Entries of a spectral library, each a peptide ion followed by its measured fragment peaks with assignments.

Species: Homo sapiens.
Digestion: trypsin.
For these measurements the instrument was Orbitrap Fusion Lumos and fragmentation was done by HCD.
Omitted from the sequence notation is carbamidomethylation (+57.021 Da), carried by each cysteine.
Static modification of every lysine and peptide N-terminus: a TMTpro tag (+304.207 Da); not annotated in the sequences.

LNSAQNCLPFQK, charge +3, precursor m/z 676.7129
120.081 6 Imm-F
159.092 3
178.407 68
184.071 6
208.071 3
217.133 30 int. PF-28
225.098 6
226.082 8
230.170 6
233.180 3
243.108 7 int. QN
245.128 9 int. PF
246.127 4
275.081 5 int. NC
281.188 3
295.103 5
301.185 11
305.214 9 cleaved tag
312.130 7
323.198 4
336.703 9
345.709 3
363.727 4 y3^2
373.186 7 int. PFQ
388.288 6
412.253 14 y4^2
418.298 15 b1
451.320 56 y1
458.247 3
466.760 8
468.795 3 y5^2
492.757 4
501.270 13
522.356 3
532.341 19 b2
538.262 3
546.775 30
561.368 4 y2-18
562.352 14 y2-17
564.404 6
578.373 3
579.378 41 y2
591.377 3 a3
601.363 15 b3-18
619.373 33 b3
662.416 8 a4
672.400 9 b4-18
673.385 3 b4-17
690.410 56 b4
707.436 4
726.446 20 y3
790.471 7 a5
806.475 4 y4-17
818.468 33 b5
823.499 100 y4
932.511 15 b6
936.583 5 y5
957.541 3
1001.532 17
1064.546 7 a7
1092.541 13 b7
1114.615 3
1205.624 5 b8
1821.703 3
How sure: 99%

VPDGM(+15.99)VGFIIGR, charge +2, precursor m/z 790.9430
120.080 2 Imm-F
123.732 2
175.118 3 y1
178.402 2
178.409 15
230.169 2
232.140 2 y2
233.180 1
304.230 2
305.214 10 cleaved tag
328.198 1 y3-17
345.224 2 y3
376.287 22 a1
403.279 2
404.282 49 b1
413.250 2
442.289 1
456.759 2
458.308 2 y4
460.247 1
488.758 3
616.362 8 b3
656.303 1
662.398 3 y6
673.383 2 b4
737.920 5
744.438 1 y7-17
749.938 1
758.943 100 parent-64^2
761.466 3 y7
769.388 1
781.937 2 parent-18^2
783.430 3
801.478 5
820.419 2 b5
901.524 35 y9-64
912.510 3 b7-64
965.522 8 y9
976.509 1 b7
1005.569 2
1016.551 2 y10-64
1059.579 2 b8-64
1096.578 2
1113.603 65 y11-64
1123.577 2 b8
1159.592 1 y11-18
1162.578 1
1172.662 1 b9-64
1177.601 17 y11
1212.671 2
1284.707 1
1287.715 3
1338.719 2
1344.740 2
1354.746 4
1355.744 17
1356.744 18
1359.754 11
1360.757 11
1361.762 15
1419.744 4
1423.753 2
1424.756 3
1425.760 3
How sure: 99%

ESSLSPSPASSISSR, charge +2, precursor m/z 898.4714
175.118 11 y1
178.404 100
178.411 76
199.783 4
217.291 3
230.170 6
232.176 5
274.159 3
305.214 5 cleaved tag
332.155 4 y3-17
344.355 3
349.183 5 y3
406.261 4 a1
434.256 23 b1
486.033 3
521.289 9 b2
549.297 3 y5
578.309 3
580.325 4 a3
590.308 3 b3-18
608.320 15 b3
636.330 3 y6
693.409 7 a4
703.395 3 b4-18
721.405 21 b4
741.214 3
780.438 4 a5
790.427 3 b5-18
799.430 4
804.419 11 y8
808.435 36 b5
812.277 3
869.458 3
883.466 8
889.464 28 parent-18^2
891.447 3 y9
905.486 3 b6
927.452 7
929.465 5
970.490 6 y10-18
971.479 4 y10-17
974.508 3 b7-18
988.502 43 y10
992.519 15 b7
1075.534 37 y11
1174.432 3
1188.615 12 y12
1275.650 11 y13
1316.661 3 b11-18
1362.682 34 y14
1491.720 5
1563.758 4
1566.766 6
1605.782 4
1617.777 7
1620.800 3
1622.802 4
1623.789 6
1633.798 10
1634.792 38
1635.794 44
1638.802 18
1639.807 25
1640.808 36
How sure: 99%

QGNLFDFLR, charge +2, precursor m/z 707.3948
110.071 7
120.081 17 Imm-F
175.119 25 y1
178.399 4
178.403 21
178.409 100
230.170 9
233.164 5
233.180 3
263.102 3
271.176 5 y2-17
288.203 4 y2
305.214 5 cleaved tag
323.224 3
405.277 3 a1
418.244 4 y3-17
418.298 4
433.273 16 b1
435.271 60 y3
435.294 2
451.320 5
517.366 3
532.341 11
533.271 4 y4-17
544.297 2
550.298 4 y4
560.373 3
564.404 4
604.337 14 b3
608.817 3
631.409 4
664.436 3
697.367 2 y5
698.391 3 parent-18^2
698.881 6 parent-17^2
717.422 10 b4
746.437 5
810.452 3 y6
864.490 5 b5
892.511 2
921.002 3
924.495 3 y7
929.336 3
979.516 26 b6
981.513 11 y8
1098.589 3 a7
1126.583 6 b7
1181.606 4
1184.618 6
1234.622 3
1235.619 7
1236.620 8
1238.626 3
1239.639 5
1240.635 6
1241.638 7
1251.648 18
1252.645 47
1253.644 51
1256.654 28
1257.659 37
1258.662 46
1281.638 2
1282.640 4
How sure: 99%

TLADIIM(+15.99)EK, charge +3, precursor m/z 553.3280
120.081 1
136.075 2
178.406 28
178.412 4
180.101 6
187.071 2 int. AD
201.123 1
230.170 4
233.180 1
249.090 2 int. M(+15.99)E-28
259.074 2 int. M(+15.99)E-18
261.126 2 int. IM(+15.99)
277.085 2 int. M(+15.99)E
305.214 4 cleaved tag
332.203 9 y3-64^2
346.191 3
364.202 5 y3^2
388.288 3
388.745 2 y4-64^2
406.262 6 b1
418.299 1
420.745 1 y4^2
450.317 1
451.320 27 y1
508.341 2
519.346 9 b2
531.995 2 parent-64^3
562.352 6 y2-18
579.359 1
580.363 29 y2
588.404 2
590.347 2
590.383 8 b3
607.410 1
623.319 1
633.425 1
636.377 2
646.373 1
663.399 20 y3-64
704.408 4
705.410 100 b4
727.398 15 y3
776.484 4 y4-64
790.499 5 a5
792.494 2
818.494 39 b5
840.482 2 y4
849.514 1
931.578 6 b6
How sure: 99%